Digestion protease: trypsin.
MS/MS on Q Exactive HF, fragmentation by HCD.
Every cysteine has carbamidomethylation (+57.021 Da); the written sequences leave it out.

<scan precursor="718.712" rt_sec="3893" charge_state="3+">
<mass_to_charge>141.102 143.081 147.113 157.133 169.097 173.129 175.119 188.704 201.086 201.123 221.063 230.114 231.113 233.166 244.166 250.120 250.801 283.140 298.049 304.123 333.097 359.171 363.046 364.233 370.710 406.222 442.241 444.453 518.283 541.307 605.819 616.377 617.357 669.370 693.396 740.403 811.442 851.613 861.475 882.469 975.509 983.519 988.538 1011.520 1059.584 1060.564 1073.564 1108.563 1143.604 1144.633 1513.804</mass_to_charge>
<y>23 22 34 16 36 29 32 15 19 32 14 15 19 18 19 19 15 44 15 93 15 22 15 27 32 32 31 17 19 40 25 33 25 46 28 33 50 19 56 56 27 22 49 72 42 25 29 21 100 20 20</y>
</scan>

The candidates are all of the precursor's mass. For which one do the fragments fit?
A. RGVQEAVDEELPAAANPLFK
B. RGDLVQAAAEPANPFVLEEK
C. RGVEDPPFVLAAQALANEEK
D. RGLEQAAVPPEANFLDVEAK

Candidate B.

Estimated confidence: 99%
Marked peaks: 141.102: PA-CO internal | 143.081: AA internal | 147.113: y1 | 169.097: PA internal | 201.086: AE internal | 283.140: PAN internal | 359.171: NPF internal | 370.710: b7(2+) | 406.222: b8(2+) | 442.241: b4 | 518.283: y4 | 541.307: b5 | 617.357: y5 | 669.370: b6 | 740.403: b7 | 811.442: b8 | 861.475: y7 | 882.469: b9 | 975.509: y8 | 983.519: a10 | 1011.520: b10 | 1108.563: b11 | 1143.604: y10